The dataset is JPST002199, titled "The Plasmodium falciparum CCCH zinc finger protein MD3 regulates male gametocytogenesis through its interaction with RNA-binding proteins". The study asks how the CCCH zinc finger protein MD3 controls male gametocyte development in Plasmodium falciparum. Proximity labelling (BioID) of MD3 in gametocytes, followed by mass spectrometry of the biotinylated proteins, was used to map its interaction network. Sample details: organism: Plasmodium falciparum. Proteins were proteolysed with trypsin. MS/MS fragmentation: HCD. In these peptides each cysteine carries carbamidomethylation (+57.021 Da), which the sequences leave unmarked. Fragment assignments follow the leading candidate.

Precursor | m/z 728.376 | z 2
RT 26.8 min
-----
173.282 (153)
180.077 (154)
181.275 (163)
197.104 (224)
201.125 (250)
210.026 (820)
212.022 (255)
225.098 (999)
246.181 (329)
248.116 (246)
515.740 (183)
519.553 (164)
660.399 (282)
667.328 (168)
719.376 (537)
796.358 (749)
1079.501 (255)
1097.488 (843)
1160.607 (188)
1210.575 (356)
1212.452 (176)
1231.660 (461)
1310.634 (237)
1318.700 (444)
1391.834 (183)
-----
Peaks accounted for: a2 at 197.104, SL internal at 201.125, b2 at 225.098, y2 at 246.181, y6 at 660.399, b7 at 667.328, precursor-H2O^2 at 719.376, b8 at 796.358, b11 at 1097.488, y11 at 1160.607, b12 at 1210.575, y12 at 1231.660, y13 at 1318.700
Assignment: HSANGSLEVSDIVK
Chance of being right: 0.99
PTMs: none
Formula: C61H102N18O23
Calculated mass: 1454.7365 Da
Share of listed intensity explained: 66%
Cleavages seen: 7 of 13
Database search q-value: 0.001
Stretches of unproven order: N4-L7, V9-D11, V13-K14